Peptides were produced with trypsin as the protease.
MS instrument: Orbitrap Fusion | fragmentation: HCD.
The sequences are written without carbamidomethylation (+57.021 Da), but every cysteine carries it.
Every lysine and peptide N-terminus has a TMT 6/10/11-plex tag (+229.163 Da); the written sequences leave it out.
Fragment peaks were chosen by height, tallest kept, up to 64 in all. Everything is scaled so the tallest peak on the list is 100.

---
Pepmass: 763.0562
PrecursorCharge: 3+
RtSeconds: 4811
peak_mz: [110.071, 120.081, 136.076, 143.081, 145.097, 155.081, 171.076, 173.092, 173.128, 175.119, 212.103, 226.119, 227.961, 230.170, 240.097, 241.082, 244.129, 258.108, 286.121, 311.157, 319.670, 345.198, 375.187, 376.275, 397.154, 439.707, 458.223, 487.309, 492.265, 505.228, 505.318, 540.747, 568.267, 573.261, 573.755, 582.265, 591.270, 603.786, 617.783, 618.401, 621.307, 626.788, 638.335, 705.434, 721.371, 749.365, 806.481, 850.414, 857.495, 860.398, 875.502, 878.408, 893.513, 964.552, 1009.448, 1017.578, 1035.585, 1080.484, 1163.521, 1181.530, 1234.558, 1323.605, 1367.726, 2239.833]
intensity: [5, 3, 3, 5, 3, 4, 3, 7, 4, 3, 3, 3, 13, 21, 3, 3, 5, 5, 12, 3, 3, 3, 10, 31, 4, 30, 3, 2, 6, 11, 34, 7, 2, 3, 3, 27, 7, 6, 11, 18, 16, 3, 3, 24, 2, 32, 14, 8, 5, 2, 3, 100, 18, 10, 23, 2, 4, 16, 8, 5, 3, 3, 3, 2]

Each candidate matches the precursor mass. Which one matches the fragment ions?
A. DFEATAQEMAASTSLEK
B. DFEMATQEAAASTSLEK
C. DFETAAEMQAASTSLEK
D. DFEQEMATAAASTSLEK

The answer is D. In terms of matched b and y ions, the counts are 12 for A, 13 for B, 12 for C and 17 for D.

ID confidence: 0.99
Peak identities:
| m/z | ion |
|---|---|
| 376.275 | y1 +K |
| 505.318 | y2 +E |
| 618.401 | y3 +L |
| 705.434 | y4 +S |
| 806.481 | y5 +T |
| 893.513 | y6 +S |
| 964.552 | y7 +A |
| 1035.585 | y8 +A |
| 345.198 | b1 +D |
| 492.265 | b2 +F |
| 621.307 | b3 +E |
| 749.365 | b4 +Q |
| 878.408 | b5 +E |
| 1009.448 | b6 +M |
| 1080.484 | b7 +A |
| 1181.530 | b8 +T |
| 1323.605 | b10 +AA |
| 487.309 | y2-H2O |
| 875.502 | y6-H2O |
| 1017.578 | y8-H2O |
| 860.398 | b5-H2O |
| 1163.521 | b8-H2O |
| 1234.558 | b9-H2O |
| 721.371 | a4 |
| 850.414 | a5 |
| 143.081 | internal-AA |
| 145.097 | internal-AT-CO |
| 155.081 | internal-AT-H2O |
| 173.092 | internal-AT |
| 226.119 | internal-ATA-H2O |
| 240.097 | internal-EQ-H2O |
| 244.129 | internal-ATA |
| 258.108 | internal-EQ |
| 120.081 | immonium F |
| 230.170 | whole tag |